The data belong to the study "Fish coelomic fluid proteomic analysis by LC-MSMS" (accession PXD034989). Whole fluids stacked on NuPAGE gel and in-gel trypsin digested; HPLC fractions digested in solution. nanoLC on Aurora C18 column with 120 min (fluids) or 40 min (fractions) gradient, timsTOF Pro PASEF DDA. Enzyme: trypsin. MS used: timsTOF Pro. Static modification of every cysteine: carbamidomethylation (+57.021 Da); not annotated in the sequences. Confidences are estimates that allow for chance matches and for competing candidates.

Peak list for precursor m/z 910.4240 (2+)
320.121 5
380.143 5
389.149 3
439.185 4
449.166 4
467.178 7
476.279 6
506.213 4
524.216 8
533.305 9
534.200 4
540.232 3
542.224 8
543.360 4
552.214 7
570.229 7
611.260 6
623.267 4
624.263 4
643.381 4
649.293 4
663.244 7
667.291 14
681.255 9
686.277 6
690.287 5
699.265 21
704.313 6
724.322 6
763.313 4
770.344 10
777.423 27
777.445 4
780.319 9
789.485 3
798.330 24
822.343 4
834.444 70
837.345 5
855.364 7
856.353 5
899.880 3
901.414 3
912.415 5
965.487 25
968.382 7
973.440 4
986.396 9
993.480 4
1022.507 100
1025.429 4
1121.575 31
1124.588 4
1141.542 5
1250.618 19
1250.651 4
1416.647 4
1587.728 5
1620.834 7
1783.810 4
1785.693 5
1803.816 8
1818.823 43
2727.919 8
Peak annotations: 476.279 = y(4), 533.305 = y(5) +G, 777.423 = y(7) +PF, 834.444 = y(8) +G, 965.487 = y(9) +M, 1022.507 = y(10) +G, 1121.575 = y(11) +V, 1250.618 = y(12) +E, 1587.728 = y(15) +SSY, 570.229 = b(5), 699.265 = b(6) +E, 798.330 = b(7) +V, 855.364 = b(8) +G, 986.396 = b(9) +M, 389.149 = b(4)-H2O, 552.214 = b(5)-H2O, 681.255 = b(6)-H2O, 780.319 = b(7)-H2O, 837.345 = b(8)-H2O, 968.382 = b(9)-H2O, 542.224 = a(5), 901.414 = precursor-H2O(2+), 380.143 = internal SYE, 439.185 = internal TSSY, 467.178 = internal SSYE
Candidate: MTSSYEVGMGPFGSITR, confident, 99%
Mods: none
Monoisotopic mass: 1818.8281 Da
Cleavages seen: 9 of 16